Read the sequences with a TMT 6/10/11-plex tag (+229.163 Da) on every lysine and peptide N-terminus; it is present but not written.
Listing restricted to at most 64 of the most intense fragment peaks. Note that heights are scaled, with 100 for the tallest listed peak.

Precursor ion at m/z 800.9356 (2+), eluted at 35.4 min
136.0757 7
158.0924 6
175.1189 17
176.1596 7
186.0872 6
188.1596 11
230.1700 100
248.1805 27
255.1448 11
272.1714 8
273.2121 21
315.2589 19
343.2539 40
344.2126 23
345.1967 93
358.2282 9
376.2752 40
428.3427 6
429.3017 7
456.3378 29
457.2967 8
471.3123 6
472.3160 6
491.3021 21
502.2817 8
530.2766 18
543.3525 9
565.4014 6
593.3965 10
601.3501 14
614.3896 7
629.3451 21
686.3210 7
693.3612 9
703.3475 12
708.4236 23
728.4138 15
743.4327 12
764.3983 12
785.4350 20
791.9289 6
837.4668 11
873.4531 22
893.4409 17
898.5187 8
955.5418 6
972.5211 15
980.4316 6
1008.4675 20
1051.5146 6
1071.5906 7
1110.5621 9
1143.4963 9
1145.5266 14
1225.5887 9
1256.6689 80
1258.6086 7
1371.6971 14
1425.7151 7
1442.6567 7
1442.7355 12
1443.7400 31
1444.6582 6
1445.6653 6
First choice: DGQVVGIGAGQQSR
Reliability: secure
Mods: only the fixed ones | Precursor mass error: +2.2 ppm | Bond coverage: 8 of 13 | Observed mass: 1599.857 Da
What each peak is: 158.0924 y1-NH3, 175.1189 y1, 186.0872 internal GAG, 230.1700 tag ion, 345.1967 b1, 502.2817 a3, 530.2766 b3, 601.3501 a4, 629.3451 b4, 686.3210 y7-NH3, 703.3475 y7, 728.4138 b5, 785.4350 b6, 791.9289 precursor-H2O^2, 873.4531 y9, 898.5187 b7, 955.5418 b8, 972.5211 y10, 1071.5906 y11, 1256.6689 y13
Looks chimeric with: LLHDEASDDK/2 at m/z 800.93, with 376.2752 y1, 456.3378 b2, 491.3021 y2, 593.3965 b3, 693.3612 y4, 708.4236 b4, 764.3983 y5, 837.4668 b5, 893.4409 y6, 1008.4675 y7, 1110.5621 b8, 1145.5266 y8, 1225.5887 b9, 1258.6086 y9

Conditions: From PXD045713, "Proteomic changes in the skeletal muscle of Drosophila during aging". The sample is from Drosophila melanogaster. Sample conditions: run type: fraction series; strain: w1118; material: thorax (skeletal muscle), male; mixed conditions: age 1 week and 8 weeks; fraction: 9. Peptides were produced with trypsin as the protease. Instrument and fragmentation method: Orbitrap Fusion, HCD.